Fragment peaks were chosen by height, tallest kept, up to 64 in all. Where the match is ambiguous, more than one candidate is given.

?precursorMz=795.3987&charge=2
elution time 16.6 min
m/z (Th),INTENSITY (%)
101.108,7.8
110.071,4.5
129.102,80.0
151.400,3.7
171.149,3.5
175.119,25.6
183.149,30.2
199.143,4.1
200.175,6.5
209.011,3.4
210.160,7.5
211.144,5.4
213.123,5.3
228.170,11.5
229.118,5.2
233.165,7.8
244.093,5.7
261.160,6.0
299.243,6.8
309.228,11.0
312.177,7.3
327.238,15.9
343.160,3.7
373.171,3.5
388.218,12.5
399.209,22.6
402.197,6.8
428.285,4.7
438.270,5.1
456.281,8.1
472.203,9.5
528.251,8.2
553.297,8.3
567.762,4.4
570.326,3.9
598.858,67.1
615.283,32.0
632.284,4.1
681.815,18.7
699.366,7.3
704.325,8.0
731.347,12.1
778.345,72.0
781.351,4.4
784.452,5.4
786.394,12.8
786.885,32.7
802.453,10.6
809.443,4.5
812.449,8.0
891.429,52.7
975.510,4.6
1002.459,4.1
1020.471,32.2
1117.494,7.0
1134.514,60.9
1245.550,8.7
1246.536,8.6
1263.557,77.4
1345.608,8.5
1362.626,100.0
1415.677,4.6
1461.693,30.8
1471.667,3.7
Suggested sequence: KVVENEIYSESHR
Match probability: 0.99
Modifications: none
Molecular formula: C68H108N20O24
Monoisotopic mass: 1588.7845 Da
Cleavages seen: 12 of 12
From protein: RCC1-like G exchanging factor-like protein (RCC1L, Q96I51)
Ions assigned: 101.108 a1 | 110.071 immonium H | 171.149 int. VV-28 | 175.119 y1 | 199.143 int. VV | 200.175 a2 | 210.160 b2-18 | 211.144 b2-17 | 228.170 b2 | 229.118 int. VE | 244.093 int. EN | 299.243 a3 | 309.228 b3-18 | 312.177 y2 | 327.238 b3 | 343.160 int. VEN | 399.209 y3 | 428.285 a4 | 438.270 b4-18 | 456.281 b4 | 472.203 int. VENE | 528.251 y4 | 553.297 b5-17 | 567.762 y9^2+ | 570.326 b5 | 615.283 y5 | 632.284 y10^2+ | 681.815 y11^2+ | 699.366 b6 | 731.347 y12^2+ | 778.345 y6 | 784.452 a7 | 786.394 precursor-18^2+ | 786.885 precursor-17^2+ | 812.449 b7 | 891.429 y7 | 975.510 b8 | 1002.459 y8-18 | 1020.471 y8 | 1117.494 y9-17 | 1134.514 y9 | 1245.550 y10-18 | 1246.536 y10-17 | 1263.557 y10 | 1345.608 y11-17 | 1362.626 y11 | 1415.677 b12 | 1461.693 y12

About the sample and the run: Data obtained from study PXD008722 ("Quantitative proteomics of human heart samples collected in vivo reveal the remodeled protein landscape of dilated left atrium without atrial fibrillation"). The analysed material came from Homo sapiens. Proteins were subjected to digestion with trypsin. The measurements used Q Exactive as the mass spectrometer and HCD for fragmentation.